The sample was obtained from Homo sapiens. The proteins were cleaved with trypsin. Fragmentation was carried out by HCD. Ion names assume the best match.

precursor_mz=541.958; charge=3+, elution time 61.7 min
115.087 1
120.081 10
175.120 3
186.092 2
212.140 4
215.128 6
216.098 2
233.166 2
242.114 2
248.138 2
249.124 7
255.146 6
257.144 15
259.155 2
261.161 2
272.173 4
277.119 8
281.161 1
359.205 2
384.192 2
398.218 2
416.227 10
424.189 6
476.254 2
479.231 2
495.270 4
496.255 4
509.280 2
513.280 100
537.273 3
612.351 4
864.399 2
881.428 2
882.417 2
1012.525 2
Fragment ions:
175.120 → y1
272.173 → y2
359.205 → y3
416.227 → y4
513.280 → y5
257.144 → y5^2+
612.351 → y6
277.119 → b2
424.189 → b3
537.273 → b4
1012.525 → b8
255.146 → y2-NH3
398.218 → y4-H2O
495.270 → y5-H2O
496.255 → y5-NH3
248.138 → y5-H2O^2+
881.428 → b7-H2O
249.124 → a2
509.280 → a4
216.098 → int. TN
233.166 → int. FI-CO
242.114 → int. PGS
261.161 → int. FI
476.254 → int. IFTN
120.081 → immonium F
Shortlist:
* FEFIFTNLVPGSPR (confidence 99%)
Cleavages seen: 9 of 13 | Taxon: Homo sapiens | Order not shown by the fragments: F1-E2, F5-L8